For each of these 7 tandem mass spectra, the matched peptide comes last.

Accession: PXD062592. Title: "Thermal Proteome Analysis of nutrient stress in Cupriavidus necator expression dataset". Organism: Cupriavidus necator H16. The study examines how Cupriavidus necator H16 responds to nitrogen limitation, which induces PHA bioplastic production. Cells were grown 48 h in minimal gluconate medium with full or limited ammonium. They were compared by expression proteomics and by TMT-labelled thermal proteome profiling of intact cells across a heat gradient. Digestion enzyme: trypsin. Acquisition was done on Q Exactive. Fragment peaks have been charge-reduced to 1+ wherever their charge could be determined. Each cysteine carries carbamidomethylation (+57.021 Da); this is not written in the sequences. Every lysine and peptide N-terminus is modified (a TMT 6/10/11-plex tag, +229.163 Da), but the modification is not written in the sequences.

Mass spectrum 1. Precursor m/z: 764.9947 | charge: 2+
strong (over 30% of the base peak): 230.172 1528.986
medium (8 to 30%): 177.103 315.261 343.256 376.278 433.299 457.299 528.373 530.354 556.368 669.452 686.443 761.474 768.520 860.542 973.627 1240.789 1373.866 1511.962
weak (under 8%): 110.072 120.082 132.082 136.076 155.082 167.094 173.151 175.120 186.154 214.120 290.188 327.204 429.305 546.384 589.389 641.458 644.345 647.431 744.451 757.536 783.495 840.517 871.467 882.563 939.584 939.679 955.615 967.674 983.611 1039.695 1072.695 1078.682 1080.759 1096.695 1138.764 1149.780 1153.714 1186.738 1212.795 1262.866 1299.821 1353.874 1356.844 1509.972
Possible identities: {"LNVLVNTLGK": 0.99}
Elemental formula: C64[13C]8H127N15[15N]2O18
Theoretical neutral mass: 1527.9754 Da
Share of listed intensity explained: 69%
Species: Cupriavidus necator
What each peak is:
y1: 376.278
y2: 433.299
y3: 546.384
y4: 647.431
y5: 761.474
y6: 860.542
y7: 973.627
y8: 1072.695
y9: 1186.738
b1: 343.256
b2: 457.299
b3: 556.368
b4: 669.452
b5: 768.520
b6: 882.563
b7: 983.611
b8: 1096.695
b9: 1153.714
y5-NH3: 744.451
y7-H2O: 955.615
b8-H2O: 1078.682
a1: 315.261
a2: 429.305
a3: 528.373
a4: 641.458
p: 1528.986
internal NV: 214.120
internal NVL: 327.204
cleaved tag: 230.172

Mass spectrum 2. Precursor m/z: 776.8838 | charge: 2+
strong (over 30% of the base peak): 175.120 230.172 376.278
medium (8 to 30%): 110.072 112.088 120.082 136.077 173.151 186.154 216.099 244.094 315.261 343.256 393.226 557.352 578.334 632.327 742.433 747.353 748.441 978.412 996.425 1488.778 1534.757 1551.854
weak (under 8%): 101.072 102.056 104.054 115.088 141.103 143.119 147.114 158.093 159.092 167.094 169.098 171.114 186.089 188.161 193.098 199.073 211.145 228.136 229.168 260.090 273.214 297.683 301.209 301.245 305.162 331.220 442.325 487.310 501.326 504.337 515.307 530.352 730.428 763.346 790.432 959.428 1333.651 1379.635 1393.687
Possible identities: {"TWDDPDAM(+15.99)K": 0.90}
Elemental formula: C62[13C]8H107N13[15N]2O22S
Theoretical neutral mass: 1551.7645 Da
Share of listed intensity explained: 30%
Species: Cupriavidus necator
What each peak is:
y1: 376.278
b1: 331.220
b3: 632.327
b4: 747.353
b6: 959.428
y3-CH4SO: 530.352
y5-CH4SO: 742.433
immonium M: 104.054
immonium W: 159.092
cleaved tag: 230.172

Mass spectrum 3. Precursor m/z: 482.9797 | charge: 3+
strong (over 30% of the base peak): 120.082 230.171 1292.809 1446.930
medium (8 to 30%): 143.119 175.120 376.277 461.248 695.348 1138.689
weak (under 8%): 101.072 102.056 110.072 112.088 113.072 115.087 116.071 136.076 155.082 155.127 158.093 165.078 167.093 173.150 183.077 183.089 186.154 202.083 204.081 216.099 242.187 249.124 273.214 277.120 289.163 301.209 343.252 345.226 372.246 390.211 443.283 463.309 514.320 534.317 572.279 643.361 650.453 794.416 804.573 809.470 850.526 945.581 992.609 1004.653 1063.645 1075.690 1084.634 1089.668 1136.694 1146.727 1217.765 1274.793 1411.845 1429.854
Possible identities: {"AAAAEAKK": 0.90}
Elemental formula: C56[13C]12H118N13[15N]3O17
Theoretical neutral mass: 1445.9174 Da
Share of listed intensity explained: 36%
Species: Cupriavidus necator
What each peak is:
y1: 376.277
y3: 804.573
y5: 1004.653
y6: 1075.690
y7: 1146.727
b1: 301.209
b2: 372.246
b3: 443.283
b4: 514.320
b5: 643.361
a1: 273.214
p: 1446.930
immonium E: 102.056
cleaved tag: 230.171

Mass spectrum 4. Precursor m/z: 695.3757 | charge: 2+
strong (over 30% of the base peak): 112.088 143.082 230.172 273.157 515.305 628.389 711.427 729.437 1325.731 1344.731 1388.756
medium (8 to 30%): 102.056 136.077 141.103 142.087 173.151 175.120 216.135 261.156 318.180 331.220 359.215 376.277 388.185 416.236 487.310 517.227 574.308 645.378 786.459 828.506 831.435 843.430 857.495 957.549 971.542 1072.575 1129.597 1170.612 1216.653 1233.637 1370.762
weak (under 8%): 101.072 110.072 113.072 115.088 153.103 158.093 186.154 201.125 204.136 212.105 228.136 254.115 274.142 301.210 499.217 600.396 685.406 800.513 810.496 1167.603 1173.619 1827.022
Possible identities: {"EGTGVIAGGPM(+15.99)R": 0.90}
Elemental formula: C55[13C]4H101N16[15N]O19S
Theoretical neutral mass: 1388.7285 Da
Share of listed intensity explained: 20%
Species: Cupriavidus necator
What each peak is:
y1: 175.120
b1: 359.215
b2: 416.236
b4: 574.308
b6: 786.459
b7: 857.495
b9: 971.542
y1-NH3: 158.093
a1: 331.220
immonium E: 102.056
immonium R-NH3: 112.088
cleaved tag: 230.172

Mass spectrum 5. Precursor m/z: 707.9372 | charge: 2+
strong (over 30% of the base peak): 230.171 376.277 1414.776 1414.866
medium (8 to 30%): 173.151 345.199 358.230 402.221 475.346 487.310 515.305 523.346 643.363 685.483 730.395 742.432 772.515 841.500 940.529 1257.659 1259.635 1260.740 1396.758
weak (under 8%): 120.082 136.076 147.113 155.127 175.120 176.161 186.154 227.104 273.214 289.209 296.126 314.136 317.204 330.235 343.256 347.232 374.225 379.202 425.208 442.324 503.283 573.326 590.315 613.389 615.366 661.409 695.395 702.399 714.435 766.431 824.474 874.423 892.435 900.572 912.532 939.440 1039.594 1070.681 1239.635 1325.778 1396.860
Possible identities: {"DGLQSPIVK": 0.99}
Elemental formula: C58[13C]8H113N13[15N]2O18
Theoretical neutral mass: 1413.8597 Da
Share of listed intensity explained: 55%
Species: Cupriavidus necator
What each peak is:
y1: 376.277
y2: 475.346
y4: 685.483
y5: 772.515
y6: 900.572
y8: 1070.681
b1: 345.199
b2: 402.221
b3: 515.305
b4: 643.363
b5: 730.395
b7: 940.529
b8: 1039.594
a1: 317.204
a2: 374.225
a3: 487.310
a4: 615.366
a5: 702.399
a7: 912.532
p: 1414.866
cleaved tag: 230.171

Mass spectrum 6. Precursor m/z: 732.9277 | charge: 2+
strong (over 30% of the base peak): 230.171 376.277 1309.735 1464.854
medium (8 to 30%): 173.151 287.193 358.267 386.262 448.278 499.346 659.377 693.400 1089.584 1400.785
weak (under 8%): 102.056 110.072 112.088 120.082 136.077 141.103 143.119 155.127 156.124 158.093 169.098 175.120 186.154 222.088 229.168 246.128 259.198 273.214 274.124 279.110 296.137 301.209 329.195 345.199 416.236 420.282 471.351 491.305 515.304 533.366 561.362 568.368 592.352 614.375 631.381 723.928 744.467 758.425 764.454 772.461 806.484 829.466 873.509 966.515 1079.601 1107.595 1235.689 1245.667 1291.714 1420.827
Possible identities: {"GVLCITTDK": 0.99}
Elemental formula: C58[13C]8H115N13[15N]2O19S
Theoretical neutral mass: 1463.8423 Da
Share of listed intensity explained: 66%
Species: Cupriavidus necator
What each peak is:
y1: 376.277
y2: 491.305
y3: 592.352
y4: 693.400
y5: 806.484
y6: 966.515
y7: 1079.601
b1: 287.193
b2: 386.262
b3: 499.346
b4: 659.377
b5: 772.461
b6: 873.509
b8: 1089.584
a1: 259.198
a2: 358.267
a3: 471.351
a4: 631.381
a5: 744.467
p-H2O++: 723.928
p: 1464.854
cleaved tag: 230.171

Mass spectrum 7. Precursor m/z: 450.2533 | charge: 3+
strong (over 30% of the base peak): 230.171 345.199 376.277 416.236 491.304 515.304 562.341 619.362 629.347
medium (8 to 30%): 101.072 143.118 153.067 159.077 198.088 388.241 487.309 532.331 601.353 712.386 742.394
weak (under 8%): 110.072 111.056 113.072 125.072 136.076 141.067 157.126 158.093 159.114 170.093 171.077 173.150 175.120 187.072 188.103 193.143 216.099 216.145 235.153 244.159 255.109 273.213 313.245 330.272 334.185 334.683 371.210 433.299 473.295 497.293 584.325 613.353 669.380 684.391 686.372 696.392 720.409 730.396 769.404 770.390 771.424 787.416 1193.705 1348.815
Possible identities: {"DAVNTGADK": 0.99}
Elemental formula: C51[13C]8H99N13[15N]2O20
Theoretical neutral mass: 1347.7400 Da
Share of listed intensity explained: 80%
Species: Cupriavidus necator
What each peak is:
y1: 376.277
y2: 491.304
y3: 562.341
y4: 619.362
y5: 720.409
b1: 345.199
b2: 416.236
b3: 515.304
b4: 629.347
b5: 730.396
b6: 787.416
y2-H2O: 473.295
y4-H2O: 601.353
b3-H2O: 497.293
b5-H2O: 712.386
b6-H2O: 769.404
b6-NH3: 770.390
a2: 388.241
a3: 487.309
internal TG-H2O: 141.067
internal TG: 159.077
internal AD: 187.072
internal NT-CO: 188.103
internal NT-H2O: 198.088
internal NT: 216.099
cleaved tag: 230.171